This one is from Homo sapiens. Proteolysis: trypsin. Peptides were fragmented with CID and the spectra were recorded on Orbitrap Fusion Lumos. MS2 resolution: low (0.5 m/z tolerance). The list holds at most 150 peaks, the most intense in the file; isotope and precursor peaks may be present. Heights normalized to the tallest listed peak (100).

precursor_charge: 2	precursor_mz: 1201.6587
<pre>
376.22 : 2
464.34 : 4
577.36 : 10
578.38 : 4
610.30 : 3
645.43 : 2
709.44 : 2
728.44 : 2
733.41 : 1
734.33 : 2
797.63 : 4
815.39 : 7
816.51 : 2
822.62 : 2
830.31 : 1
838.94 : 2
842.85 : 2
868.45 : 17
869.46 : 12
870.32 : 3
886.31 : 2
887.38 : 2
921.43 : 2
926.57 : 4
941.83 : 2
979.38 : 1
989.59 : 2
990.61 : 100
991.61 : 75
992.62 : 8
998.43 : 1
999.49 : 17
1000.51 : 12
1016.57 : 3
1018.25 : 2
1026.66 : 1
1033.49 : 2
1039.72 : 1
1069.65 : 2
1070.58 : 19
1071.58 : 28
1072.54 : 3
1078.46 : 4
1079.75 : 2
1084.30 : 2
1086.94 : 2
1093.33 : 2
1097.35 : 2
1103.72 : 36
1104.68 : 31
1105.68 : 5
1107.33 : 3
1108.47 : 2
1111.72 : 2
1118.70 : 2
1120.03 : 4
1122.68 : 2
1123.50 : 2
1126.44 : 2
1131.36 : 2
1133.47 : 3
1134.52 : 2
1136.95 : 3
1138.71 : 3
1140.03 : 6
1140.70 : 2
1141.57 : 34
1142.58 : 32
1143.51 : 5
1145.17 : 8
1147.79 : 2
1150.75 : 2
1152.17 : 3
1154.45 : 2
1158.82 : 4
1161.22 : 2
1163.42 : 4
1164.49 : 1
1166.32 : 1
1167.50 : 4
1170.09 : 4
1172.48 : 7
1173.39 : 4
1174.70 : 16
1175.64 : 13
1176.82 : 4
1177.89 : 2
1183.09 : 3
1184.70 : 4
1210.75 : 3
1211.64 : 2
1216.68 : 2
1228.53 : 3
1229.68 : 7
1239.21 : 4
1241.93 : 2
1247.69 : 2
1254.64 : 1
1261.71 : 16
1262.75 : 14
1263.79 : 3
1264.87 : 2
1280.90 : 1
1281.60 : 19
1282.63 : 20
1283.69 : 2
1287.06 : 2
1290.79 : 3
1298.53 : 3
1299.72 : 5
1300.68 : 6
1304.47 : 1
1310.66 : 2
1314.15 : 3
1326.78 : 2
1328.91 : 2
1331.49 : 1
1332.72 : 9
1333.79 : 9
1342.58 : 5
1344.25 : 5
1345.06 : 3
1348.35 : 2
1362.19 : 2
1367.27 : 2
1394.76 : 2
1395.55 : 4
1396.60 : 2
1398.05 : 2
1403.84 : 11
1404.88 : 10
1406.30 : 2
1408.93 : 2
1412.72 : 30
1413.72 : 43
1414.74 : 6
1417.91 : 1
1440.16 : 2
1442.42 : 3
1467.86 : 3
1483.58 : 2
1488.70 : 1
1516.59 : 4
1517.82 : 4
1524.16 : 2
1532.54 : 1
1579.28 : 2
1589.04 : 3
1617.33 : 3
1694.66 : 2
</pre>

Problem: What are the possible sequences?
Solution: [+229.1629]-YAIC[+47.9847]SALAASALPALVM[+15.9949]SK[+229.1629]
Confidence: very likely, 90%

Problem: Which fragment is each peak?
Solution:
  376.22 y1
  464.34 b2
  577.36 b3
  578.38 b3 13C
  610.30 y3
  709.44 y4
  728.44 b4
  815.39 b5
  816.51 b5 13C
  822.62 y5
  868.45 b6-H2O
  869.46 b6-H2O 13C
  990.61 y7
  991.61 y7 13C
  999.49 b7
  1000.51 b7 13C
  1070.58 b8
  1103.72 y8
  1104.68 y8 13C
  1141.57 b9
  1174.70 y9
  1175.64 y9 13C
  1228.53 b10
  1261.71 y10
  1262.75 y10 13C
  1281.60 b11-H2O
  1282.63 b11-NH3
  1283.69 b11-NH3 13C
  1299.72 b11
  1332.72 y11
  1333.79 y11 13C
  1403.84 y12
  1404.88 y12 13C
  1412.72 b12